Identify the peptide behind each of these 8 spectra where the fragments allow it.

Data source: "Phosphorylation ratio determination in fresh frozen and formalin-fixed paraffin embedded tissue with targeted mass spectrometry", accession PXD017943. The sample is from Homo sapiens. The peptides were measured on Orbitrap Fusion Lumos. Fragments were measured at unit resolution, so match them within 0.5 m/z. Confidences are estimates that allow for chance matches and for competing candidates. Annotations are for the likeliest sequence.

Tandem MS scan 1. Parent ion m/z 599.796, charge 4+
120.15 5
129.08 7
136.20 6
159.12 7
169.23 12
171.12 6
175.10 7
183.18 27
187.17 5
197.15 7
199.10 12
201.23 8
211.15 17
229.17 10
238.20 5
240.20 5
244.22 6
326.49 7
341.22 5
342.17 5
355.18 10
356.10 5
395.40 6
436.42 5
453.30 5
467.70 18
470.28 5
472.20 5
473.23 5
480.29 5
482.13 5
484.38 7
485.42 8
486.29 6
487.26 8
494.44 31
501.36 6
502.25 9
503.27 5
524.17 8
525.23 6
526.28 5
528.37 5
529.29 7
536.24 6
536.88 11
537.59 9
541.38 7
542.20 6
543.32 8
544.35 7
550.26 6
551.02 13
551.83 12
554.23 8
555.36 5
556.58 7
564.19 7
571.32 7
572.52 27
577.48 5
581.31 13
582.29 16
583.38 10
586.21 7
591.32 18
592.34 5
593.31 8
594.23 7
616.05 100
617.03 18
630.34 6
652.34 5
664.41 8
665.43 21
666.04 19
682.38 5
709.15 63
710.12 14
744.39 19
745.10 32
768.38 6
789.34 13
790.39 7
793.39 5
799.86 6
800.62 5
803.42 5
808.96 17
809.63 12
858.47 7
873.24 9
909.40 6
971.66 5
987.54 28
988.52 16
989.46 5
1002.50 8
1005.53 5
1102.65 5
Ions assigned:
y(1) +R 175.10
y(3)(2+) +FV 211.15
y(5) +LG 591.32
y(7) +PD 803.42
y(9)(2+) +LR 536.88
y(10)(2+) +A 572.52
y(11)(2+) +S 616.05
y(12)(2+) +V 665.43
y(14)(2+) +AS 744.39
y(15)(2+) +E 808.96
y(17)(2+) +GA 873.24
b(5) 524.17
b(6) +Q 652.34
b(9) +GAE 909.40
b(2)-H2O 171.12
b(4)-H3PO4 355.18
b(6)-H3PO4 554.23
b(8)-H3PO4 682.38
y(13)(2+) or b(7) 709.15
F immonium 120.15
y(5) isotope 592.34
Leading candidate: TSS[Phospho]PAQGAEASVSALRPDLGFVR
Posterior probability: 0.45
Runners-up: TS[Phospho]SPAQGAEASVSALRPDLGFVR (confidence 0.30); T[Phospho]SSPAQGAEASVSALRPDLGFVR (confidence 0.20)
Localization is not certain.
Species: Homo sapiens

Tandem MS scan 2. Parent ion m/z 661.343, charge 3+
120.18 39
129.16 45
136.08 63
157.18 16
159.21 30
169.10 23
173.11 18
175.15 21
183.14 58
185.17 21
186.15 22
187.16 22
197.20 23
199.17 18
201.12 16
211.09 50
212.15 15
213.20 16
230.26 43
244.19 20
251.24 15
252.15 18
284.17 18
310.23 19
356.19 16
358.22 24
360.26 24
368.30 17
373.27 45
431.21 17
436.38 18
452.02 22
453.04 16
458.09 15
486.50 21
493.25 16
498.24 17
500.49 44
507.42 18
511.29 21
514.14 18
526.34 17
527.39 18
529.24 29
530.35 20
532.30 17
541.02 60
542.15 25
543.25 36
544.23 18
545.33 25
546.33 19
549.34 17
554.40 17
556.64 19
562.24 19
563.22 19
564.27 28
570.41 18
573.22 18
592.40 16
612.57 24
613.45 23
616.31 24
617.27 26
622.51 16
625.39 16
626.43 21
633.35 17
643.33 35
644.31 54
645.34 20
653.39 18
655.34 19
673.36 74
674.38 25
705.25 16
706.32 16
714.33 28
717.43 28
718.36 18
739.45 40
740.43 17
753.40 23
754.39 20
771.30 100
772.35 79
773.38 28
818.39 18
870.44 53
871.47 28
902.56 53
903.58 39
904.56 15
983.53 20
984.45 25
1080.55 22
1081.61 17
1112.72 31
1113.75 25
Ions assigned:
y(1) +R 175.15
y(3) +PT 373.27
y(6) +SSS[Phospho] 714.33
y(7) +G 771.30
y(8) +V 870.44
y(9) +L 983.53
y(10) +P 1080.55
y(10)(2+) 541.02
b(2) +GK 186.15
b(5) +PIF 543.25
b(7) +PV 739.45
b(8) +Y 902.56
b(8)(2+) 452.02
b(9)(2+) +P 500.49
b(10) +L 1112.72
y(1)-H2O 157.18
y(3)-NH3 356.19
y(5)-H3PO4 529.24
y(6)-H3PO4 616.31
y(7)-H3PO4 673.36
b(2)-NH3 169.10
b(5)-NH3 526.34
a(4) 368.30
y(11)(2+) or b(6)-H2O 622.51
F immonium 120.18
Y immonium 136.08
y(7)-H3PO4 isotope 674.38
b(7) isotope 740.43
y(8) isotope 871.47
b(8) isotope 903.58
y(10) isotope 1081.61
b(10) isotope 1113.75
Leading candidate: GKPIFPVYPLVGSSS[Phospho]PTR
Posterior probability: 0.80
Runners-up: GKPIFPVYPLVGSS[Phospho]SPTR (confidence 0.15)
Localization is not certain.
Species: Homo sapiens

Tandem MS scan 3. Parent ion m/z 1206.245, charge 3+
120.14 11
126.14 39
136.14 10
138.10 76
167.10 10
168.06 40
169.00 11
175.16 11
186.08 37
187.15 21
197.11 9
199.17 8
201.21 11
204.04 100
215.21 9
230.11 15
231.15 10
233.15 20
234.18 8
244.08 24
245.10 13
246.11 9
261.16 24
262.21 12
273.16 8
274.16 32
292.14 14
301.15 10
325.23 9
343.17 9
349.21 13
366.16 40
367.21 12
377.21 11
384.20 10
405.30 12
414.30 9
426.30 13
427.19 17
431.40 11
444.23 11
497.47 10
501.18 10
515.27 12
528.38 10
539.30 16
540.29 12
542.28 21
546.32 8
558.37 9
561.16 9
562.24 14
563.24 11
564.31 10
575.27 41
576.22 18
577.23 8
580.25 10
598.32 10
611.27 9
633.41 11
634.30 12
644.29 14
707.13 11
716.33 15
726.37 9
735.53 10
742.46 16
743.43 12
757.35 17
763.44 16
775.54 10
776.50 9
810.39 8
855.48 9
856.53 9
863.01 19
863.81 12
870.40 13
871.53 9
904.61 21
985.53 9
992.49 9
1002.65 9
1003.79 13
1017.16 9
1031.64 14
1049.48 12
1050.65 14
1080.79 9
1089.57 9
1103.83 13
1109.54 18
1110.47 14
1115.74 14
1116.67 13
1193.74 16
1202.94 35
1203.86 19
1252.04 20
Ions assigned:
y(1) +R 175.16
y(3) +SS 349.21
y(5) +PE 575.27
y(6) +S[Phospho] 742.46
y(8) +HL 992.49
y(18)(2+) 1003.79
y(20)(2+) +PG 1080.79
y(23)(2+) +TSG 1202.94
b(2) +LF 261.16
b(4) +LG 431.40
b(5) +D 546.32
b(7) +QT 775.54
b(9) +IN 1002.65
b(10) +L 1115.74
y(6)-H3PO4 644.29
b(9)-NH3 985.53
a(2) 233.15
y(7)-H3PO4 or b(7)-H2O 757.35
F immonium 120.14
y(5) isotope 576.22
Leading candidate: LFLGDQTINLPTSGPGTPDSIEGVSQHLS[Phospho]PESSR
Posterior probability: 0.99
Species: Homo sapiens

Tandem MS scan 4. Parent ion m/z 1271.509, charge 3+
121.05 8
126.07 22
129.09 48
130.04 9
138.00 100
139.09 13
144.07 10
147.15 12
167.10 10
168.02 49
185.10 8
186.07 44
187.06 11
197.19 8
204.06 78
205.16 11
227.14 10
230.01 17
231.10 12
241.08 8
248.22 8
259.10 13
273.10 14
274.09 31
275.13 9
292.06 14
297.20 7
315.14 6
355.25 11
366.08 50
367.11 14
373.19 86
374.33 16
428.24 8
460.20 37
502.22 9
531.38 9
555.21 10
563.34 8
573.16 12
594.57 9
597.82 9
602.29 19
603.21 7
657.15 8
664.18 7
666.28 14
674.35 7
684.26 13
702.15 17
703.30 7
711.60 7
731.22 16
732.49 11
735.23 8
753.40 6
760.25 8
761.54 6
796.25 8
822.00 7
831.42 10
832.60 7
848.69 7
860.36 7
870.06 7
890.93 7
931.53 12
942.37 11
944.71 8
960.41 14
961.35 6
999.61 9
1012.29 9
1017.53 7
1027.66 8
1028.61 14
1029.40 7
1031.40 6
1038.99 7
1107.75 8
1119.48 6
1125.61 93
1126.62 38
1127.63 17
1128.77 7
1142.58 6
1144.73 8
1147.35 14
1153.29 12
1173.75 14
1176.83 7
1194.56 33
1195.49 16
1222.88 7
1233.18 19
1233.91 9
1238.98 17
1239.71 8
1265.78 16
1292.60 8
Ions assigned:
y(1) +K 147.15
y(3) +PE 373.19
y(4) +S 460.20
y(5) +A 531.38
y(6) +A 602.29
y(7)(2+) +E 366.08
y(8) +E 860.36
y(9) +A 931.53
y(10) +P 1028.61
y(11) +P 1125.61
y(11)(2+) 563.34
y(12) +S[Phospho] 1292.60
y(14)(2+) +TK 761.54
y(19)(2+) 1012.29
y(22)(2+) +EAE 1176.83
y(32)(3+) 1142.58
b(2) +EE 259.10
b(5) +EGK 573.16
b(6) +E 702.15
b(8) +EE 960.41
y(1)-H2O 129.09
y(3)-H2O 355.25
y(12)-H3PO4 1194.56
y(20)-H3PO4(2+) 1027.66
b(2)-H2O 241.08
b(5)-H2O 555.21
b(6)-H2O 684.26
b(8)-H2O 942.37
a(6) 674.35
y(7) or b(13)(2+) 731.22
b(7) or b(15)(2+) 831.42
precursor-H3PO4(3+) 1238.98
precursor-H2O(3+) 1265.78
y(3) isotope 374.33
y(6) isotope 603.21
b(6) isotope 703.30
b(8) isotope 961.35
y(11) isotope 1126.62
y(12)-H3PO4 isotope 1195.49
Leading candidate: EEEGKEEEGGEEEEAEGGEEETKS[Phospho]PPAEEAASPEK
Posterior probability: 0.98
Species: Homo sapiens

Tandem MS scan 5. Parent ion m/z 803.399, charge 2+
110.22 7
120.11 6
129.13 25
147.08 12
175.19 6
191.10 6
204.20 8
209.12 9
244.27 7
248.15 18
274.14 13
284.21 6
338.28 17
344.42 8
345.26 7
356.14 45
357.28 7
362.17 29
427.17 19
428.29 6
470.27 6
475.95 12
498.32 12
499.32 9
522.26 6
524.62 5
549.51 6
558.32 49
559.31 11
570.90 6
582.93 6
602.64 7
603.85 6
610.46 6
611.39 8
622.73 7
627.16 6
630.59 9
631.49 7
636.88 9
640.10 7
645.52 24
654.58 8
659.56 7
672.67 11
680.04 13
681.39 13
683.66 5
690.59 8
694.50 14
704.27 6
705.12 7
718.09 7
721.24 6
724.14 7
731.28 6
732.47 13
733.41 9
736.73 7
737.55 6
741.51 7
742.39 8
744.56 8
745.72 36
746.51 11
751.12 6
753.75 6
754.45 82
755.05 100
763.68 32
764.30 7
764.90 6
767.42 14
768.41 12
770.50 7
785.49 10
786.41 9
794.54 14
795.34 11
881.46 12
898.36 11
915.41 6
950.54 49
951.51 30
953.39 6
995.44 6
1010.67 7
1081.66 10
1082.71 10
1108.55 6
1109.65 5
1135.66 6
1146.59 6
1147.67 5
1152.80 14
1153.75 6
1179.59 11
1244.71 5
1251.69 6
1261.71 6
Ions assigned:
y(1) +K 147.08
y(2) +T 248.15
y(3) +N 362.17
y(5) +PV 558.32
y(8) +RNS[Phospho] 995.44
y(9) +L 1108.55
y(10) +A 1179.59
y(12)(2+) +HA 694.50
b(3) +AFH 356.14
b(4) +A 427.17
b(6) +AL 611.39
b(7) +R 767.42
b(8) +N 881.46
b(11) +S[Phospho]PV 1244.71
b(12)(2+) +N 680.04
y(1)-H2O 129.13
y(7)-H3PO4 741.51
y(9)-H3PO4 1010.67
y(10)-H3PO4 1081.66
y(12)-H3PO4(2+) 645.52
b(3)-H2O 338.28
b(9)-H3PO4 950.54
b(9)-H3PO4(2+) 475.95
b(11)-H3PO4 1146.59
b(13)-H3PO4(2+) 681.39
a(2) 191.10
a(5) 470.27
b(5) or y(8)(2+) 498.32
precursor-H3PO4(2+) 754.45
precursor-H2O(2+) 794.54
F immonium 120.11
b(3) isotope 357.28
b(4) isotope 428.29
y(5) isotope 559.31
b(9)-H3PO4 isotope 951.51
y(9) isotope 1109.65
Leading candidate: AFHAALRNS[Phospho]PVNTK
Posterior probability: 0.99
Species: Homo sapiens

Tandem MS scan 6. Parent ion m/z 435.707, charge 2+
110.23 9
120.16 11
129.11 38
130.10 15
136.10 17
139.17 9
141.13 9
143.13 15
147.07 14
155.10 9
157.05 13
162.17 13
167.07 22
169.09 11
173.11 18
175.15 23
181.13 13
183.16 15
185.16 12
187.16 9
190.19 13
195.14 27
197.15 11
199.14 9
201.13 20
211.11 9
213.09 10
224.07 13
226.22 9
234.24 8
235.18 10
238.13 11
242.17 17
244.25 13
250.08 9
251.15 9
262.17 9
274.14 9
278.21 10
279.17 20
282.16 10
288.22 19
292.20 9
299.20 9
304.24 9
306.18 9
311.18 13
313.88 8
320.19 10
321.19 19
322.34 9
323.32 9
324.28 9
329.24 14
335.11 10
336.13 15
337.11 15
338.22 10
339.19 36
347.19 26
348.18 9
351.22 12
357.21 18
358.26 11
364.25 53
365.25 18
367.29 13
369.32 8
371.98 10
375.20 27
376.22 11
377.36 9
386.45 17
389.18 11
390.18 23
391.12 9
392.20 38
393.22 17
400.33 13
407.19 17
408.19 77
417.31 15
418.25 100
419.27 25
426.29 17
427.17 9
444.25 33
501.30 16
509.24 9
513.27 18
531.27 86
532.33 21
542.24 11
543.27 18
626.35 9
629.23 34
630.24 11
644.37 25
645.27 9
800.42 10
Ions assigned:
y(1) +R 175.15
y(2) +L 288.22
y(3) +S 375.20
y(4) +S[Phospho] 542.24
y(5) +S 629.23
b(2) +GA 129.11
b(3) +L 242.17
b(4) +S 329.24
y(3)-H2O 357.21
y(4)-H3PO4 444.25
y(5)-H3PO4 531.27
y(6)-H3PO4 644.37
b(4)-H2O 311.18
y(5)-H3PO4 isotope 532.33
y(5) isotope 630.24
y(6)-H3PO4 isotope 645.27
Leading candidate: GALSS[Phospho]SLR
Posterior probability: 0.70
Runners-up: GALSSS[Phospho]LR (confidence 0.25)
Localization is not certain.
Species: Homo sapiens

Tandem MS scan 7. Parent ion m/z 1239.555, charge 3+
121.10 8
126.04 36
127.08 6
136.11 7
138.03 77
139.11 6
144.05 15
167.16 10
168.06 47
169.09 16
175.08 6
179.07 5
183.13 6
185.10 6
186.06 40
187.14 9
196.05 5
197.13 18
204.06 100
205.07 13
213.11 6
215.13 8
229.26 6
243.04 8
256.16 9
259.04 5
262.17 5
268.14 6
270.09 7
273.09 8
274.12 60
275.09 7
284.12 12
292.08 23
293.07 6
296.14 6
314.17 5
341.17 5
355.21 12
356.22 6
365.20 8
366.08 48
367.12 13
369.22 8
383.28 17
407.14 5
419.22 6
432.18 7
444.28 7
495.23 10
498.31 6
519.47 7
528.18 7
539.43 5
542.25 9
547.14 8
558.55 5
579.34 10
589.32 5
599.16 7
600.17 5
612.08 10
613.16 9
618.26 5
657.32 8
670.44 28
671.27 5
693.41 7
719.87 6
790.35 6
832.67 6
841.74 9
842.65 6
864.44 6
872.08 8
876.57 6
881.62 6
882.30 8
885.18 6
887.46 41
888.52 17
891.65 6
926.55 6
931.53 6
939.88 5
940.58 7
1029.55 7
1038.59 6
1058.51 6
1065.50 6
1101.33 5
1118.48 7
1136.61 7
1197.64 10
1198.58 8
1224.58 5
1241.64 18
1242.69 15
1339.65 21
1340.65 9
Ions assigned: nothing assigned
Leading candidate: none found

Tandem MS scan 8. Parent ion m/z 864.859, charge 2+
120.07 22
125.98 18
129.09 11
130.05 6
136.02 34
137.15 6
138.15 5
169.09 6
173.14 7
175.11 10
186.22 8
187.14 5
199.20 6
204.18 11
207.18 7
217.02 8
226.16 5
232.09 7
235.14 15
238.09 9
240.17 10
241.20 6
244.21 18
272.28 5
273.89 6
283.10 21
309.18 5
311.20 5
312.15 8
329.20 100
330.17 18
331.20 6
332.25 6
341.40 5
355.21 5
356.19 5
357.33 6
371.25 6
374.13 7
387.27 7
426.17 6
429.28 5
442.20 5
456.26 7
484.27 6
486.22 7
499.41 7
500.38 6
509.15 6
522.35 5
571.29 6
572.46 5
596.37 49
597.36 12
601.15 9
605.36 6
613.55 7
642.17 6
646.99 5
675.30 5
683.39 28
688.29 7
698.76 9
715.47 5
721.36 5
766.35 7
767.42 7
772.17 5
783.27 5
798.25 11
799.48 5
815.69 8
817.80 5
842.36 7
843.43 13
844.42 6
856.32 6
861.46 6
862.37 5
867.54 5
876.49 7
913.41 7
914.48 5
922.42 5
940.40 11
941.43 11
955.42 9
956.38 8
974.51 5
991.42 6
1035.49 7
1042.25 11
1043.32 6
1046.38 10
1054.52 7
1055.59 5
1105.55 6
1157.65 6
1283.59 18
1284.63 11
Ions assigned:
y(1) +R 175.11
y(2) +G 232.09
y(3) +P 329.20
y(4) +L 442.20
y(5) +G 499.41
y(6) +P 596.37
y(7) +S 683.39
y(9) +DD 913.41
b(2) +FS 235.14
b(9) 1046.38
y(3)-H2O 311.20
y(3)-NH3 312.15
y(13)-H3PO4 1283.59
y(14)-H3PO4(2+) 698.76
b(2)-H2O 217.02
b(4)-H2O 387.27
b(7)-H2O 798.25
b(10)-H3PO4 1035.49
a(2) 207.18
y(6) isotope 597.36
y(9) isotope 914.48
y(13)-H3PO4 isotope 1284.63
Leading candidate: FSIGS[Phospho]DEDDSPGLPGR
Posterior probability: 0.98
Species: Homo sapiens